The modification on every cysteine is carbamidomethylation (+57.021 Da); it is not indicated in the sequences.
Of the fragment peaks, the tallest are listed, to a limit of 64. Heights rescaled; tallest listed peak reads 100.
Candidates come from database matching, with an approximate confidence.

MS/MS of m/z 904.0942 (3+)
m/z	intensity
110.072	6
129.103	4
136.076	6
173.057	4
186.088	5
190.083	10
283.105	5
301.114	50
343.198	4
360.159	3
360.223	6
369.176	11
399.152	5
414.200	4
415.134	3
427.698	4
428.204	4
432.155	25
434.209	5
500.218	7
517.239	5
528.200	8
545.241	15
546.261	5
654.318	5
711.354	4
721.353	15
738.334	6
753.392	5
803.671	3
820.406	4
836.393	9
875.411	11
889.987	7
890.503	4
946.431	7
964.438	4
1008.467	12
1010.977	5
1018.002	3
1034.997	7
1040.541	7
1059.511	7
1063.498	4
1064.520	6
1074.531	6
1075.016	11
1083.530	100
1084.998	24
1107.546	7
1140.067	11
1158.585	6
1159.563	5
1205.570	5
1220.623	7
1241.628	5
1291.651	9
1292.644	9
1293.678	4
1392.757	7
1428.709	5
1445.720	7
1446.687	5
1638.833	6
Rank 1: DGQMLPGEDEPLHALVTAN(+0.98)TMENVK (prob. 0.99)
Molecular formula: C114H184N30O42S2; Monoisotopic mass: 2709.2626 Da; Precursor error: -0.7 ppm; Explained intensity: 61%; Bond coverage: 14 of 24; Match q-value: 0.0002; Source protein: Splicing factor 1 (SF1, Q15637); Protein positions: 192-216; Species: Homo sapiens
Assignments:
110.072	imm. H
129.103	y1-H2O+
173.057	b2+
186.088	int(GQ)
283.105	b3-H2O+
301.114	b3+
343.198	y3-NH3+
360.223	y3+
399.152	int(PGED)
415.134	b4-NH3+
432.155	b4+
545.241	b5+
721.353	y6+
836.393	y7+
1008.467	y9+
1034.997	y19++
1074.531	y20-H2O++
1075.016	y20-NH3++
1083.530	y20++
1107.546	y10+
1140.067	y21++
1205.570	y22++
1220.623	y11+
1291.651	y12+
1292.644	y12+ isotope
1428.709	y13+
1638.833	y15+

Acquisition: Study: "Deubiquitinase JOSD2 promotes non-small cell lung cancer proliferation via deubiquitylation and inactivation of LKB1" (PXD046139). Source organism: Homo sapiens. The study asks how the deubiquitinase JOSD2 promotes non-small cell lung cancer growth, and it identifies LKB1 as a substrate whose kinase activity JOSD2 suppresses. Cleavage enzyme: trypsin. Fragmentation was carried out by HCD, with Q Exactive Plus as the instrument.